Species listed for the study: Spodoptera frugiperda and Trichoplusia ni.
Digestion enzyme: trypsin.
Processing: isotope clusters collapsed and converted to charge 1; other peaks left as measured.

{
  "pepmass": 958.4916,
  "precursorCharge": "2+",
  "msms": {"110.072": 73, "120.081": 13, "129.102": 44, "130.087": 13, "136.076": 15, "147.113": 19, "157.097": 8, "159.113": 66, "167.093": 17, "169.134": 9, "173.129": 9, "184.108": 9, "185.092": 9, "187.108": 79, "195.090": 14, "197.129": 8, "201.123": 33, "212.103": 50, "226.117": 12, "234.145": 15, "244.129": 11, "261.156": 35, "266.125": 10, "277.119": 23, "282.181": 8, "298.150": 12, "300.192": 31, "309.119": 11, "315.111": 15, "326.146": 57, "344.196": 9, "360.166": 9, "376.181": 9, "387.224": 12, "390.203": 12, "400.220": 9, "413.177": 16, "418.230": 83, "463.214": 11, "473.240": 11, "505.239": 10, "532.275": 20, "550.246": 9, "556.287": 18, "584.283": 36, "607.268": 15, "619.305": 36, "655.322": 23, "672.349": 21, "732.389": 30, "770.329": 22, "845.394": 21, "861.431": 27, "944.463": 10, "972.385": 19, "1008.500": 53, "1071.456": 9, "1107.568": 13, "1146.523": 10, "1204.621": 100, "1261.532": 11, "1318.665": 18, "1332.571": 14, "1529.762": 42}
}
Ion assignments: 147.11 [y1] | 234.15 [y2] | 418.23 [y4] | 532.28 [y5] | 619.31 [y6] | 732.39 [y7] | 861.43 [y8] | 1008.50 [y9] | 1107.57 [y10] | 1204.62 [y11] | 1318.67 [y12] | 1529.76 [y14] | 187.11 [b2] | 300.19 [b3] | 387.22 [b4] | 129.10 [y1-H2O] | 130.09 [y1-NH3] | 400.22 [y4-H2O] | 282.18 [b3-H2O] | 159.11 [a2] | 157.10 [internal SP-CO] | 169.13 [internal PV-CO] | 173.13 [internal LS-CO] | 184.11 [internal PN-CO] | 185.09 [internal SP] | 197.13 [internal PV] | 201.12 [internal LS] | 212.10 [internal PN] | 277.12 [internal FE] | 326.15 [internal PNN] | 344.20 [internal PVF] | 390.20 [internal FEL] | 413.18 [internal SPNN] | 473.24 [internal PVFE] | 120.08 [imm. F]
Best hit: SVLSPNNPVFELSNPSSK (confidence 0.99)
Theoretical neutral mass: 1914.9687 Da; Backbone bonds with an ion: 14 of 17; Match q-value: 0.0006; Precursor neutral mass: 1914.969 Da; Order taken from the database: S1-V2, P5-N6, P15-S16